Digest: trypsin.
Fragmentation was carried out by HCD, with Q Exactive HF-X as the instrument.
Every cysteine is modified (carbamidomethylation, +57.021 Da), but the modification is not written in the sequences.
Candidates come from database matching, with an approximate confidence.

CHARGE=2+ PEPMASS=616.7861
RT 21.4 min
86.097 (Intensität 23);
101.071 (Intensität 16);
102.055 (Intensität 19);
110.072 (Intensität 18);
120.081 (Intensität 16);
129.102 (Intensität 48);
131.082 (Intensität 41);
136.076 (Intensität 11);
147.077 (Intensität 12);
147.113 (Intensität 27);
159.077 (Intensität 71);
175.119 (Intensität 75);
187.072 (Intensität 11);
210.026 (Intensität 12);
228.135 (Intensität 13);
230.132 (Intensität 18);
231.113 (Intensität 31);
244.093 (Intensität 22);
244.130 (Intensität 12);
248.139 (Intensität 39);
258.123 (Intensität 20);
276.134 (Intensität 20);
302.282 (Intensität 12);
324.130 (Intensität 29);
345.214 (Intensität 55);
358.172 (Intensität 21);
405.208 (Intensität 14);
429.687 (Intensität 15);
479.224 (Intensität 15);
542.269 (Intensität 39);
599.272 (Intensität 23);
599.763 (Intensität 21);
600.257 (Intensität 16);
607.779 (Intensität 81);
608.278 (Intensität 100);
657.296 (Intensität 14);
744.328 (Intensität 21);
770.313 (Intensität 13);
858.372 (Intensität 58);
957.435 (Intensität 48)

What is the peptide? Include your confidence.
QFVNSDHTER (very high)

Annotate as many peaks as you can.
101.071: a1 | 102.055: imm. E | 110.072: imm. H | 120.081: imm. F | 175.119: y1 | 248.139: a2 | 258.123: b2-H2O | 276.134: b2 | 405.208: y3 | 429.687: y7 2+ | 479.224: y8 2+ | 542.269: y4 | 607.779: prec-H2O 2+ | 608.278: prec-NH3 2+ | 657.296: y5 | 744.328: y6 | 858.372: y7 | 957.435: y8

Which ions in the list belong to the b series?
b2.

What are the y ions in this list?
y1, y3, y4, y5, y6, y7 and y8.

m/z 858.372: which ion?
mz=858.372; ion=y7; description=the last 7 residues (NSDHTER), charge 1+

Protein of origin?
Nitrite reductase [NAD(P)H] (Esi_0249_0028, D7FTB4), residues 828 to 837.